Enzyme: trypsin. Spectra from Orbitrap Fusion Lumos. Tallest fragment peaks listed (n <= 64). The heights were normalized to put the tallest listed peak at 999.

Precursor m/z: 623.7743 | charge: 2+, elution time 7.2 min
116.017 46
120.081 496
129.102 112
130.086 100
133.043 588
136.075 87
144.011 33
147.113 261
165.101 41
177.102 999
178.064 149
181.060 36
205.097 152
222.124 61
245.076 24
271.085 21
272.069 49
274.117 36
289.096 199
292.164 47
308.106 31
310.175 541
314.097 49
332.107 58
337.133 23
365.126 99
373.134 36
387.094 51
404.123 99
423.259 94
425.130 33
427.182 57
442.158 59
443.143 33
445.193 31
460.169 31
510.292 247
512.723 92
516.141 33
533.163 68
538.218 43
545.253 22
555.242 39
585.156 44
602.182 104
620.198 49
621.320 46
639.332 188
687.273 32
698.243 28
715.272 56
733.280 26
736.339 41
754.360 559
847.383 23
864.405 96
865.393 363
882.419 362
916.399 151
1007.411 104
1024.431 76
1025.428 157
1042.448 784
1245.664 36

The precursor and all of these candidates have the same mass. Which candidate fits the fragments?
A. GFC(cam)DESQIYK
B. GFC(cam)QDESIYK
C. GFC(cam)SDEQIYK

B
Count of matched b and y ions: 7 for A, 10 for B and 7 for C.

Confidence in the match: 0.99
Assignments:
* 177.102 = a2+
* 1042.448 = y8+
* 133.043 = imm. C(cam)
* 754.360 = y6+
* 310.175 = y2+
* 120.081 = imm. F
* 865.393 = y7-NH3+
* 882.419 = y7+
* 147.113 = y1+
* 510.292 = y4+
* 289.096 = int(C(cam)Q)
* 639.332 = y5+
* 1025.428 = y8-NH3+
* 205.097 = b2+
* 129.102 = y1-H2O+
* 130.086 = y1-NH3+
* 365.126 = b3+
* 404.123 = int(C(cam)QD)
* 864.405 = y7-H2O+
* 423.259 = y3+
* 512.723 = y8-H2O++
* 136.075 = imm. Y
* 1024.431 = y8-H2O+
* 533.163 = int(C(cam)QDE)
* 332.107 = int(DES)
* 314.097 = int(DES-H2O)
* 292.164 = y2-H2O+
* 621.320 = y5-H2O+
* 373.134 = int(QDE)
* 308.106 = int(FC(cam))
* 445.193 = int(DESI)
* 460.169 = int(QDES)
* 245.076 = int(DE)
* 337.133 = a3+